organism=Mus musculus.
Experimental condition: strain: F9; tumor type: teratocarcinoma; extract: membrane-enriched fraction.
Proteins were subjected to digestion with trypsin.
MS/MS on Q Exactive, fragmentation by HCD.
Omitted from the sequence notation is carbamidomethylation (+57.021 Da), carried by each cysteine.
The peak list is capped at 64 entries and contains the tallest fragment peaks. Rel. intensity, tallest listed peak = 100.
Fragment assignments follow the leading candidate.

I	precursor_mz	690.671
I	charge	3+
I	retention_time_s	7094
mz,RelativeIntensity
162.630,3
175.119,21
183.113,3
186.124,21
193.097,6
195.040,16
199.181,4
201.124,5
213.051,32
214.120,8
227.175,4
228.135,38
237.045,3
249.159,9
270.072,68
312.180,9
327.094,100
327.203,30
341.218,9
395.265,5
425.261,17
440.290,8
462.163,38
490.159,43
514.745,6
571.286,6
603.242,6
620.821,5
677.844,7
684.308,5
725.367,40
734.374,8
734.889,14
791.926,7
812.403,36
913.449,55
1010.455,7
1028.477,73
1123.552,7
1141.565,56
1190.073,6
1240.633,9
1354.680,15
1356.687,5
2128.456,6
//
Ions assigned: 175.119 (y1 +R); 312.180 (y2 +H); 425.261 (y3 +I); 725.367 (y6 +GQD); 812.403 (y7 +S); 913.449 (y8 +T); 1028.477 (y9 +D); 514.745 (y9(2+)); 1141.565 (y10 +L); 571.286 (y10(2+)); 1240.633 (y11 +V); 620.821 (y11(2+)); 1354.680 (y12 +N); 677.844 (y12(2+)); 213.051 (b2 +DN(-nh3)); 270.072 (b3 +G); 327.094 (b4 +G); 490.159 (b5 +Y); 603.242 (b6 +I); 1123.552 (y10-H2O); 195.040 (b2-H2O); 462.163 (a5); 186.124 (internal-NV-CO); 199.181 (internal-IL-CO); 214.120 (internal-NV); 227.175 (internal-IL); 228.135 (internal-LN); 327.203 (internal-LNV); 341.218 (internal-ILN); 440.290 (internal-ILNV)
Possible peptides: {"DN(-nh3)GGYILNVLDTSGQDIHR": "more likely than not, 75%"}
Observed mass: 2068.991 Da